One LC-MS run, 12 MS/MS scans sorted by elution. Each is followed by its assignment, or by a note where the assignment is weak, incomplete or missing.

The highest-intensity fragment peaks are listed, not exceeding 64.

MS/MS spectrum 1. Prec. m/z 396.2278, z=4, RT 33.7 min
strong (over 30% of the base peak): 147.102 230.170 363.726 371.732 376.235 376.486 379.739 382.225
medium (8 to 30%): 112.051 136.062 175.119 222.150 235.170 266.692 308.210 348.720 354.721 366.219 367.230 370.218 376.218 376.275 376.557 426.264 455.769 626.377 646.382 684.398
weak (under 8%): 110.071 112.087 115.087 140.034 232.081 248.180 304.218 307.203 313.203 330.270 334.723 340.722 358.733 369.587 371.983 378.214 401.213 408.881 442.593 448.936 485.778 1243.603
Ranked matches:
1. (tmt)-GRIST(ph)PERK(tmt)	60%
2. (tmt)-GRIS(ph)TPERK(tmt)	20%
Fragment annotation (best match): 112.09: imm. R-17; 222.15: b_2^2+; 230.17: cleaved tag; 266.69: y_2^2+; 313.20: b_4-18^2+; 363.73: b_5-98^2+; 371.73: precursor-98^4+; 371.98: precursor-98^4+ isotope; 376.28: y_1; 379.74: y_4^2+; 426.26: b_2-17; 626.38: b_4-17

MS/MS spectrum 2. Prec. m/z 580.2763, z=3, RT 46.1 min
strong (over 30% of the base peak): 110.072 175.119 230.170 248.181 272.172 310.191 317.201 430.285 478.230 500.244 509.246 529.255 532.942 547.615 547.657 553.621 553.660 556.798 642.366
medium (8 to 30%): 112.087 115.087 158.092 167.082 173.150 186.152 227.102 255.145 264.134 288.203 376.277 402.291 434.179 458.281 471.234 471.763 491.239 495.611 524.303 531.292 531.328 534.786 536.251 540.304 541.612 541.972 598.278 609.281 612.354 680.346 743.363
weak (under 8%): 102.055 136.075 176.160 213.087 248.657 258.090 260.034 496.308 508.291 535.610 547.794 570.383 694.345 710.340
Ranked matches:
1. (tmt)-SLPDSGRTS(ph)PC(cam)PR	95%
Fragment annotation: 112.09: imm. R-17; 158.09: y_1-17; 175.12: y_1; 230.17: cleaved tag; 255.15: y_2-17; 272.17: y_2; 317.20: b_1; 402.29: a_2; 430.29: b_2; 471.76: b_7^2+; 500.24: y_9-98^2+; 529.26: y_4; 547.62: precursor-98^3+; 556.80: b_9-98^2+; 598.28: y_5-98; 642.37: b_4

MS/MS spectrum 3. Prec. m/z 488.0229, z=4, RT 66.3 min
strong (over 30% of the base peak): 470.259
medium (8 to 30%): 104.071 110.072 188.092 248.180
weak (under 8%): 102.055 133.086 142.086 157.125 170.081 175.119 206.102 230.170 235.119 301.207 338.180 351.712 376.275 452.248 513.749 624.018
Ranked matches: not identified

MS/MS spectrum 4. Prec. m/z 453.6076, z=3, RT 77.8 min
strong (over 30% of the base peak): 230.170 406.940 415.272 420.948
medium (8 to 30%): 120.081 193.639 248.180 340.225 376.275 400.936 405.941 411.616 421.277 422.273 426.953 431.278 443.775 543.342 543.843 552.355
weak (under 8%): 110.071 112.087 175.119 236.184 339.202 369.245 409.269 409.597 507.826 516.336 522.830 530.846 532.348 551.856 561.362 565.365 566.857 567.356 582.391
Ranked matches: no confident match

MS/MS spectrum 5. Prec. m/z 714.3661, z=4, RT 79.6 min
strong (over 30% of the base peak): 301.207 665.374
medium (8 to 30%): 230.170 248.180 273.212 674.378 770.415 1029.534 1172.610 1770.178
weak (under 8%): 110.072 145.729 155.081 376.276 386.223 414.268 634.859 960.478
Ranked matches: unknown

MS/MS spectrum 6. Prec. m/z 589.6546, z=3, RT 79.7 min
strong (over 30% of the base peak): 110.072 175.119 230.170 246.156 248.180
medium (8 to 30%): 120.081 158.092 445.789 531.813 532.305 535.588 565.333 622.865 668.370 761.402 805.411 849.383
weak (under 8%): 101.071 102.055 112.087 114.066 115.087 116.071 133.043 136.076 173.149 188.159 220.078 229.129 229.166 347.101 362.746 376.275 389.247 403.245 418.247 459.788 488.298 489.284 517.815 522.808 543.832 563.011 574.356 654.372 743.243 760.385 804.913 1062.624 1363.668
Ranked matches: no reliable match

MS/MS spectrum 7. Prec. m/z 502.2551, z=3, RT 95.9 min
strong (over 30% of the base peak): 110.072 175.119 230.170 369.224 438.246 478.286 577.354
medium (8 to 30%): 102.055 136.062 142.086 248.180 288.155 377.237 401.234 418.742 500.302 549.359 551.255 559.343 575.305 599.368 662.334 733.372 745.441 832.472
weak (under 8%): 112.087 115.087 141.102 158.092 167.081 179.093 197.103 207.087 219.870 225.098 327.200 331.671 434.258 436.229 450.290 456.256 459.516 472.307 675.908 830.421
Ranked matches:
1. (tmt)-FTVPASHS(ph)PPR	99%
Fragment annotation: 110.07: imm. H; 112.09: imm. R-17; 158.09: y_1-17; 175.12: y_1; 197.10: int. SH-28; 207.09: int. SH-18; 225.10: int. SH; 230.17: cleaved tag; 288.16: y_5-98^2+; 331.67: y_6-98^2+; 369.22: y_3; 377.24: b_1; 438.25: y_4-98; 450.29: a_2; 478.29: b_2; 549.36: a_3; 559.34: b_3-18; 575.31: y_5-98; 577.35: b_3; 662.33: y_6-98; 733.37: y_7-98; 745.44: b_5; 830.42: y_8-98; 832.47: b_6

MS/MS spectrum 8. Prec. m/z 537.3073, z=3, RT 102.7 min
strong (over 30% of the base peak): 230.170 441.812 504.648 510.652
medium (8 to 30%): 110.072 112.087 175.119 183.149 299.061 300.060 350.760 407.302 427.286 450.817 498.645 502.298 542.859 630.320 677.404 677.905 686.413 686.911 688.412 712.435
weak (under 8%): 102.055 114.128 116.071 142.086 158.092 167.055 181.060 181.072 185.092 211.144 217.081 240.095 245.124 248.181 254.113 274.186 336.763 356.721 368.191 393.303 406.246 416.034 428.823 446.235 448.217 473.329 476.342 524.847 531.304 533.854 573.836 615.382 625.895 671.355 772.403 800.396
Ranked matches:
1. (tmt)-LK(tmt)LS(ph)PSPSSR	99%
Fragment annotation: 112.09: imm. R-17; 158.09: y_1-17; 175.12: y_1; 230.17: cleaved tag; 245.12: y_2-17; 350.76: b_2^2+; 407.30: b_3^2+; 441.81: b_4-98^2+; 446.24: y_4; 504.65: precursor-98^3+; 531.30: precursor-18^3+; 533.85: b_6-98^2+; 573.84: b_6-18^2+; 625.90: b_8-98^2+; 630.32: y_6

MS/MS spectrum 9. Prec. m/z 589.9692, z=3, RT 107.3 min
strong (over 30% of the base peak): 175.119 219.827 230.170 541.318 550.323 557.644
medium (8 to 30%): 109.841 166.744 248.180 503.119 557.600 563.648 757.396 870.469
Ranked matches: no confident match

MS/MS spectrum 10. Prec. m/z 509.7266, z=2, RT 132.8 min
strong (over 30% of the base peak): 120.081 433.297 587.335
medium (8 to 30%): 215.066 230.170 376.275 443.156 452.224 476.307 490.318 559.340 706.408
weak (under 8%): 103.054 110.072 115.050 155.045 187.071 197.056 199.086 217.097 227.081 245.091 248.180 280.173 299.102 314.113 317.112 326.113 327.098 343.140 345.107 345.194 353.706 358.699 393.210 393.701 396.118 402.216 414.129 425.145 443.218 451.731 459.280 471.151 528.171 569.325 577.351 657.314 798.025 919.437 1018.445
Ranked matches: unidentified

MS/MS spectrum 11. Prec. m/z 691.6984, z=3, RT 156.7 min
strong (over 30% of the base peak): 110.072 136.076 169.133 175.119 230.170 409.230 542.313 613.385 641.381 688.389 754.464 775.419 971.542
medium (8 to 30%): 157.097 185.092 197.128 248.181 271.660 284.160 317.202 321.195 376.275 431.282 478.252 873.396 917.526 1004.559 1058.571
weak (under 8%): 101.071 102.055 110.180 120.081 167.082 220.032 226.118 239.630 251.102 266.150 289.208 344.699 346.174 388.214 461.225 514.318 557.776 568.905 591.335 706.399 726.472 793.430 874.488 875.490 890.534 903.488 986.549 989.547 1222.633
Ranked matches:
1. (tmt)-SPQVLYSPVSPLS(ph)PHR	99%
Fragment annotation: 101.07: imm. Q; 110.07: imm. H; 136.08: imm. Y; 157.10: int. SP-28; 167.08: int. SP-18; 169.13: int. PV-28; 175.12: y_1; 185.09: int. SP; 197.13: int. PV; 226.12: int. PQ; 230.17: cleaved tag; 239.63: y_4-98^2+; 251.10: int. YS; 266.15: int. SPV-18; 284.16: int. SPV; 289.21: a_1; 317.20: b_1; 344.70: y_6-98^2+; 388.21: y_7-98^2+; 409.23: y_3; 478.25: y_4-98; 514.32: a_3; 542.31: b_3; 591.34: y_5-98; 613.39: a_4; 641.38: b_4; 688.39: y_6-98; 726.47: a_5; 754.46: b_5; 775.42: y_7-98; 873.40: y_7; 874.49: y_8-98; 917.53: b_6; 971.54: y_9-98; 986.55: b_7-18; 1004.56: b_7; 1058.57: y_10-98

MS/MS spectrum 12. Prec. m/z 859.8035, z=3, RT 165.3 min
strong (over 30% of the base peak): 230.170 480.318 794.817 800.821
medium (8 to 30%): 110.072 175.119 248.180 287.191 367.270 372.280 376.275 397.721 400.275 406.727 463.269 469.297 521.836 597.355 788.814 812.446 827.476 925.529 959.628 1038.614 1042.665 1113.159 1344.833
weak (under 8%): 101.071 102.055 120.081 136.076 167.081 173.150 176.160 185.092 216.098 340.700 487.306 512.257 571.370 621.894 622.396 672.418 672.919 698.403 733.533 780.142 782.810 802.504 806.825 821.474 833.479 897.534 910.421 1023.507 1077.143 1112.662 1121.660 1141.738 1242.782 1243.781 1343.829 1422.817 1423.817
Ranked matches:
1. (tmt)-GISQT(ph)NLITTVT(ph)PEK(tmt)K(tmt)	85%
2. (tmt)-GIS(ph)QTNLITTVT(ph)PEK(tmt)K(tmt)	15%
Fragment annotation (best match): 101.07: imm. Q; 102.06: imm. E; 216.10: int. SQ; 230.17: cleaved tag; 287.19: b_1; 367.27: y_2^2+; 372.28: a_2; 376.28: y_1; 400.28: b_2; 469.30: b_3-18; 480.32: y_4^2+; 487.31: b_3; 521.84: y_5-98^2+; 571.37: y_6-98^2+; 597.36: b_4-18; 621.89: y_7-98^2+; 622.40: y_7-98^2+ isotope; 672.42: y_8-98^2+; 672.92: y_8-98^2+ isotope; 698.40: b_5-98; 733.53: y_2; 812.45: b_6-98; 910.42: b_6; 925.53: b_7-98; 959.63: y_4; 1023.51: b_7; 1038.61: b_8-98; 1042.67: y_5-98; 1141.74: y_6-98; 1242.78: y_7-98; 1243.78: y_7-98 isotope; 1343.83: y_8-98; 1344.83: y_8-98 isotope

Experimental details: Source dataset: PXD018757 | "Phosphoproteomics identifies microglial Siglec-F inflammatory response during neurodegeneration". The analysed material came from Mus musculus. The sample: method: TMT labelled, phosphopeptide enrichment, LC-MS/MS. Proteins were digested with trypsin. The experiment used HCD for fragmentation.